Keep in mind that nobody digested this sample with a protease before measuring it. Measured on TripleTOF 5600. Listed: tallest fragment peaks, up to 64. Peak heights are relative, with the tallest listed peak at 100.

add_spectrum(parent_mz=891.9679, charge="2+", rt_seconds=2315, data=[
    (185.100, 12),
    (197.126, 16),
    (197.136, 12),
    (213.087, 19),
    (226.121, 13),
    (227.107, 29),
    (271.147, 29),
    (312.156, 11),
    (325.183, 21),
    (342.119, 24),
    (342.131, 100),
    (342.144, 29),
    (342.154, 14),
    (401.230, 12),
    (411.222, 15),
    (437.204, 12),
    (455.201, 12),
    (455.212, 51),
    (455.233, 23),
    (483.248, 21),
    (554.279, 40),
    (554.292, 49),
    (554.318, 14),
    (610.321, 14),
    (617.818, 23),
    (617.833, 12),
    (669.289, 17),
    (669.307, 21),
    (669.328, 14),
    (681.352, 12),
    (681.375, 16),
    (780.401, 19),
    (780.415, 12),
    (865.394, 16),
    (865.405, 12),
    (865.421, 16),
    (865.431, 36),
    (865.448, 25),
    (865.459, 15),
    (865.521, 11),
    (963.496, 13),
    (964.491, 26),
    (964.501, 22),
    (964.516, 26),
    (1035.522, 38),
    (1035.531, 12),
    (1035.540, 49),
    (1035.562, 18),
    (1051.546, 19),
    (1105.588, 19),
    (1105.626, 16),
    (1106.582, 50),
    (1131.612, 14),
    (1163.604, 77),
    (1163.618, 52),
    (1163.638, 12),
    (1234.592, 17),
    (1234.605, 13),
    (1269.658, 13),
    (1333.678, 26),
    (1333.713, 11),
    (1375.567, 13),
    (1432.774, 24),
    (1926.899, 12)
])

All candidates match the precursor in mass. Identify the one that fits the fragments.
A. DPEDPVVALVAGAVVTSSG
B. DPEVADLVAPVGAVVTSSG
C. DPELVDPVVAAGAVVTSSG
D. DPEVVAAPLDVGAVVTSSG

Answer: C, DPELVDPVVAAGAVVTSSG. Series b and y, matched ions: 7 for A, 6 for B, 12 for C and 6 for D.

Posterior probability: 0.99
Labelled peaks: 213.087 = b2 | 342.131 = b3 | 455.212 = b4 | 554.279 = b5 | 669.307 = b6 | 865.431 = b8 | 964.501 = b9 | 1035.540 = b10 | 1106.582 = b11 | 1163.604 = b12 | 1333.713 = b14 | 1432.774 = b15 | 437.204 = b4-H2O | 312.156 = internal-VDP | 411.222 = internal-VDPV